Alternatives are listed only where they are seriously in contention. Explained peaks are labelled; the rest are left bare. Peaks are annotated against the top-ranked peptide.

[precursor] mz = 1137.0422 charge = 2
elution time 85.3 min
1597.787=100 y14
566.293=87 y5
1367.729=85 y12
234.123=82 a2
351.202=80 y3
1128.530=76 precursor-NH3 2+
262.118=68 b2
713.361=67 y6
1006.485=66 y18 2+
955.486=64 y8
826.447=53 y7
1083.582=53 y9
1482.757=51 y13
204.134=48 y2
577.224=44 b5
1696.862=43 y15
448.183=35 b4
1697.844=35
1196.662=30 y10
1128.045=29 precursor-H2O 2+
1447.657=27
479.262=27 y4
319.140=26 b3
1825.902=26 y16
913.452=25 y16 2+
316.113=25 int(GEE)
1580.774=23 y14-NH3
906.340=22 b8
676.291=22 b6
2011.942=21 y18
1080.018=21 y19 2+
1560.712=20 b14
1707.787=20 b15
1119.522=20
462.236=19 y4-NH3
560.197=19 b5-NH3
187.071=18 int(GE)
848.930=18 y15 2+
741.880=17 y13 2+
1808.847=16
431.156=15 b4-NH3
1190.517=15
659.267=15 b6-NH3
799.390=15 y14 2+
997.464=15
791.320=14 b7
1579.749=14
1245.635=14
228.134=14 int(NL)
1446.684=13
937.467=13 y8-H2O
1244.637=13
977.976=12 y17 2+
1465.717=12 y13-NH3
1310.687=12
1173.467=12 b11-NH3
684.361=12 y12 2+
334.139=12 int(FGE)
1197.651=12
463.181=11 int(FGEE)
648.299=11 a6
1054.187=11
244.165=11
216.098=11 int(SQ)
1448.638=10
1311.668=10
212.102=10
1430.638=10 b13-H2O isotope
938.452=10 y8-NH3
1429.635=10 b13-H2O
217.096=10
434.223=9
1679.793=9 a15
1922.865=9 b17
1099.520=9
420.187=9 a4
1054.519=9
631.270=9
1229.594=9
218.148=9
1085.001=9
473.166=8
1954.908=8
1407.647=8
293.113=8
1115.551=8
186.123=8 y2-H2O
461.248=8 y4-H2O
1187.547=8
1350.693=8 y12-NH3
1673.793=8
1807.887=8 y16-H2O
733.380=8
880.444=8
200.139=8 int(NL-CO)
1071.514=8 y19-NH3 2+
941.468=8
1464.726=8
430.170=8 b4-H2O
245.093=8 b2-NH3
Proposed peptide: NFGEEVDDGNLKELFSQFGK (almost certain, 99%)
Modifications: none
Precursor error: +2.2 ppm
Share of listed intensity explained: 81%
Bond coverage: 17 of 19
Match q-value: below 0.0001
Taxon: Mus musculus
Precursor neutral mass: 2272.070 Da
Residues whose order the peaks leave open: G9-N10, G19-K20

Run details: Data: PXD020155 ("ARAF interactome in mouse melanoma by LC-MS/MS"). Organism of origin: Mus musculus. Conditions of this sample: strain: NRAS-mutated mouse melanoma cells; material: cultured melanoma cells; medium: HAM F-12 with 10% fetal bovine serum; extract: anti-ARAF immunoprecipitation, on-bead tryptic digest. Proteins were cut into peptides with trypsin. Instrument: Q Exactive HF-X, HCD.